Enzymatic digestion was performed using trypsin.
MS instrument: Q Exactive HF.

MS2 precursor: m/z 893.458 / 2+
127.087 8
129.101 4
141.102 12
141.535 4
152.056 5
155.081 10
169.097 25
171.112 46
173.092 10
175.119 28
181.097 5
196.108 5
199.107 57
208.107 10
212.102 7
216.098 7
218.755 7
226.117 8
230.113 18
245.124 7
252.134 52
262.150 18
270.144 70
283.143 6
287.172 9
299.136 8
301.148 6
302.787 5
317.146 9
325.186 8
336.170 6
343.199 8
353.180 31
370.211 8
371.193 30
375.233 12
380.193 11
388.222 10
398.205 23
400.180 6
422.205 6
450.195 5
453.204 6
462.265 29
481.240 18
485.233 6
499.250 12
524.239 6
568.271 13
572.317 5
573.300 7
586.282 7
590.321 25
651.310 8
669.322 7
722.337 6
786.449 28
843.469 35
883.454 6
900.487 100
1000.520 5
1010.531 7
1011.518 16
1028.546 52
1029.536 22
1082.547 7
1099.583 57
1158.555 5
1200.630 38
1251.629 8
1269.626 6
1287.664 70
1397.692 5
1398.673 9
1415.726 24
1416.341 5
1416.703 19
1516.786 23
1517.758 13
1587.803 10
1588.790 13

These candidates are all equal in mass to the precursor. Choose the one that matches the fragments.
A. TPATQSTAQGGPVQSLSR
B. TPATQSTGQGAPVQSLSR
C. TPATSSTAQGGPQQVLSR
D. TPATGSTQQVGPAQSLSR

Chosen: A (TPATQSTAQGGPVQSLSR).

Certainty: 99%
Annotated peaks: {"175.119": "y1", "262.150": "y2", "375.233": "y3", "462.265": "y4", "590.321": "y5", "786.449": "y7", "843.469": "y8", "900.487": "y9", "1028.546": "y10", "1099.583": "y11", "1200.630": "y12", "1287.664": "y13", "1415.726": "y14", "1587.803": "y16", "199.107": "b2", "270.144": "b3", "371.193": "b4", "499.250": "b5", "586.282": "b6", "245.124": "y2-NH3", "572.317": "y5-H2O", "573.300": "y5-NH3", "883.454": "y9-NH3", "1010.531": "y10-H2O", "1011.518": "y10-NH3", "1082.547": "y11-NH3", "181.097": "b2-H2O", "252.134": "b3-H2O", "353.180": "b4-H2O", "481.240": "b5-H2O", "568.271": "b6-H2O", "669.322": "b7-H2O", "171.112": "a2", "343.199": "a4", "127.087": "internal-GP-CO", "141.102": "internal-PA-CO", "155.081": "internal-GP", "169.097": "internal-PA", "173.092": "internal-AT", "212.102": "internal-GGP", "216.098": "internal-QS", "230.113": "internal-TQ", "299.136": "internal-TQS-H2O", "301.148": "internal-ATQ", "317.146": "internal-TQS", "325.186": "internal-PVQ", "398.205": "internal-PATQ", "485.233": "internal-PATQS"}